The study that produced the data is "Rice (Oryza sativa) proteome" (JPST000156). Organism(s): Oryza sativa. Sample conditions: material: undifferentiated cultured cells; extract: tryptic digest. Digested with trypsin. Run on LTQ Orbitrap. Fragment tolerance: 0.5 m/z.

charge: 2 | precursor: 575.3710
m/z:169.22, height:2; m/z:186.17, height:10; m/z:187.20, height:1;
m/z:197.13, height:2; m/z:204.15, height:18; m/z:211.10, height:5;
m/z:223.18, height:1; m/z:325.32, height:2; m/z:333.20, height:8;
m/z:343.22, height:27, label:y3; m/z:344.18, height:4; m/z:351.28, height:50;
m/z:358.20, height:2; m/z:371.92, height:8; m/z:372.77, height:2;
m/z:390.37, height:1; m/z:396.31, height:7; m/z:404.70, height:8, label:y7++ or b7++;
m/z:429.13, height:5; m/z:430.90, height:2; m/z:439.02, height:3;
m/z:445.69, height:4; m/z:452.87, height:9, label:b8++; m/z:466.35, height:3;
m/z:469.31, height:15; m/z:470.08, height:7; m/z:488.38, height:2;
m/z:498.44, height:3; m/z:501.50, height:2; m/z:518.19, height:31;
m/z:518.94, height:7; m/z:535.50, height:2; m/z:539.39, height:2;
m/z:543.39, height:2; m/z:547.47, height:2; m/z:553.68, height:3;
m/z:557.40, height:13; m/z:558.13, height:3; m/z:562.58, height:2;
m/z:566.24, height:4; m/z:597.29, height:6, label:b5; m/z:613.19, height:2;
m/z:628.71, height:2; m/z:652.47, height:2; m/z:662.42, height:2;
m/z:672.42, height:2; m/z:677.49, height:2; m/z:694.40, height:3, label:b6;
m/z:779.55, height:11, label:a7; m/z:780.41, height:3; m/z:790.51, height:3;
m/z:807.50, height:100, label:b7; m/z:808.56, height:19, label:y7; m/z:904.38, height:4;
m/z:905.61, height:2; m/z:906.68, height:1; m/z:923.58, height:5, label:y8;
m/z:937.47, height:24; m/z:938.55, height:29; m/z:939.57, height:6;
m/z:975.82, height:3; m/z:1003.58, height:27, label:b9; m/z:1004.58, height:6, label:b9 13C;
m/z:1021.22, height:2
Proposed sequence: LLDRVPIPVK (secure, 99%)
Theoretical neutral mass: 1148.7281 Da; Precursor mass error: -0.6 ppm; Bond coverage: 7 of 9; Observed mass: 1148.727 Da